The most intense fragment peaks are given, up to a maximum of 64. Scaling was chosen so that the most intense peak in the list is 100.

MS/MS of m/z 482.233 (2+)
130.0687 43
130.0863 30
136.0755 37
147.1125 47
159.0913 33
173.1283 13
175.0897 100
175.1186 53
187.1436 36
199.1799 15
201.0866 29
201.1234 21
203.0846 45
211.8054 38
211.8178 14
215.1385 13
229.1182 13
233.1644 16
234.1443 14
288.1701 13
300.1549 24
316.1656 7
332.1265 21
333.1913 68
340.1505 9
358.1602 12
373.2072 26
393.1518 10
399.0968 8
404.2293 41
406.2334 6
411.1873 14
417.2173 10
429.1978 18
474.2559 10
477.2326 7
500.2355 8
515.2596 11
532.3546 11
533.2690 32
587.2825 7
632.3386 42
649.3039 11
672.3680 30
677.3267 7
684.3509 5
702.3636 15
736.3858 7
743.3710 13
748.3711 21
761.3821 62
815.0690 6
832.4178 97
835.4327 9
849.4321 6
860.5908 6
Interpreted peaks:
147.1125 → y1 +K
333.1913 → y2 +W
404.2293 → y3 +A
533.2690 → y4 +E
632.3386 → y5 +V
761.3821 → y6 +E
832.4178 → y7 +A
203.0846 → b2 +MA
332.1265 → b3 +E
130.0863 → y1-NH3
316.1656 → y2-NH3
515.2596 → y4-H2O
743.3710 → y6-H2O
175.0897 → a2
201.0866 → int. AE
201.1234 → int. EV-CO
229.1182 → int. EV
300.1549 → int. AEV
340.1505 → int. EVE-H2O
358.1602 → int. EVE
429.1978 → int. AEVE
159.0913 → Imm-W
Peptide: MAEVEAWK, 99%
Elemental formula: C43H66N10O13S
Calculated monoisotopic mass: 962.4532 Da
Bond coverage: 7 of 7
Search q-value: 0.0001
Observed mass: 962.451 Da

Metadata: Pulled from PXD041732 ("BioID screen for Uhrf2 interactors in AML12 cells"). The sample material stems from Mus musculus. Digestion of the proteins employed trypsin. Analysis was carried out on Q Exactive HF.